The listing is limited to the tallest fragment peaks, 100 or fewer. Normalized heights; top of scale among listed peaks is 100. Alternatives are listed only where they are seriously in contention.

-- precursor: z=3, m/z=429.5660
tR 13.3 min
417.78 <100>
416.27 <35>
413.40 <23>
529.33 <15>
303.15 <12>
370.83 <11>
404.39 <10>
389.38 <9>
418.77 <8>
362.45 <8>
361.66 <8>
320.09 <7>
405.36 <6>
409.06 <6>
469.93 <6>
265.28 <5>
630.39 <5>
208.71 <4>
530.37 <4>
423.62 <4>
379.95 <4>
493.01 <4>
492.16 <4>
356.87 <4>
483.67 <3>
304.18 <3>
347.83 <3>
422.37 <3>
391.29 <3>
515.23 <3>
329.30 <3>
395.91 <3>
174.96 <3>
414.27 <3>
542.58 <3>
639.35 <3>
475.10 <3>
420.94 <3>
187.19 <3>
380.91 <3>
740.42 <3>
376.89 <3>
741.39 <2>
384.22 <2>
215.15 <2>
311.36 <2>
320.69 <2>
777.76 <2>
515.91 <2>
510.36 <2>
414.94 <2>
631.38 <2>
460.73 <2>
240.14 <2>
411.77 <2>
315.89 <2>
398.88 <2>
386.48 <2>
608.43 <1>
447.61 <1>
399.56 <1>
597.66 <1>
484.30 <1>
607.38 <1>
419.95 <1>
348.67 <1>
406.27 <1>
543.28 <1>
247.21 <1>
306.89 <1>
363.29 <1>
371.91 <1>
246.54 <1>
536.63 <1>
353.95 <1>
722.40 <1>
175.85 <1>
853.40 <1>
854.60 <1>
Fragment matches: 174.96 -> y1 +R; 303.15 -> y2 +Q; 416.27 -> y3 +L; 529.33 -> y4 +I; 630.39 -> y5 +T; 389.38 -> y6(2+) +F; 515.23 -> y8(2+) +HD; 492.16 -> b4-H2O; 370.83 -> b6-H2O(2+); 530.37 -> y4 iso1; 631.38 -> y5 iso1
Leading candidate: EKHDFTILQR (prob. 99%)
Formula: C57H91N17O17 | Precursor mass error: -1.3 ppm | Matched intensity: 25% | Protein: Uncharacterized protein (30M24.380, Q586P5) | Protein positions: 265-274 | Residues whose order the peaks leave open: E1-K2, H3-D4

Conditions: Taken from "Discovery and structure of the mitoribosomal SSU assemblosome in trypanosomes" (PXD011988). Organism of origin: Trypanosoma brucei brucei TREU927. Sample conditions: strain: TREU927; material: affinity-purified mitoribosomal small subunit assembly intermediate. Proteins were subjected to digestion with trypsin. Spectra were acquired on LTQ Orbitrap Elite. Fragment m/z values are accurate only to about 0.5.